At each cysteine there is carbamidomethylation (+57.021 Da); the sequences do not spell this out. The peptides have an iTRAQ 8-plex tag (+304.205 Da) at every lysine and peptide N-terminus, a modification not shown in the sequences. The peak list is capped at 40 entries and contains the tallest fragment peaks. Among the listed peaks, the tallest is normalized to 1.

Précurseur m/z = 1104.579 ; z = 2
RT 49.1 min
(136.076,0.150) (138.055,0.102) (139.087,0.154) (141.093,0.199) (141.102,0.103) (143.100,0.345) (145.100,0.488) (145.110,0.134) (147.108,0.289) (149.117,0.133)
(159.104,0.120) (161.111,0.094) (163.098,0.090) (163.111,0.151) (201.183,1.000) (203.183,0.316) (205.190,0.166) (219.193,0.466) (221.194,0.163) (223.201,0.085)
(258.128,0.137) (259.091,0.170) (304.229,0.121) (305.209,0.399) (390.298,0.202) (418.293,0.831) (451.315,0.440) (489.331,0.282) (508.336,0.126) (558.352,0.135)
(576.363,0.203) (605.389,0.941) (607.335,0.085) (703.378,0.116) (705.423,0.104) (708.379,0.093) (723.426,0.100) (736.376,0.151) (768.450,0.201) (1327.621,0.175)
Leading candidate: IASFSQNCDIYPGK
How sure: 0.99
Mods: only the fixed ones | Molecular formula: C84[13C]14H154N24[15N]2O29S | Monoisotopic mass: 2207.1506 Da | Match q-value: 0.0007 | Protein's organism: Homo sapiens | Observed mass: 2207.143 Da
Assigned peaks: 605.389 y(3)+; 418.293 b(1)+; 451.315 y(1)+; 305.209 whole tag; 489.331 b(2)+; 576.363 b(3)+; 390.298 a(1)+; 768.450 y(4)+; 1327.621 b(9)+; 136.076 Imm-Y; 558.352 b(3)-H2O+; 508.336 y(2)+; 705.423 b(4)-H2O+; 723.426 b(4)+

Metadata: The sample comes from Homo sapiens. Tissue ground in liquid nitrogen, extracted in SDS/DTT/Tris buffer at 95 °C with sonication, tryptic digestion, iTRAQ labelling, LC-MS/MS on a Q Exactive. Conditions of this sample: material: uterosacral ligament connective tissue. enzyme=trypsin. Mass spectrometer used: Q Exactive.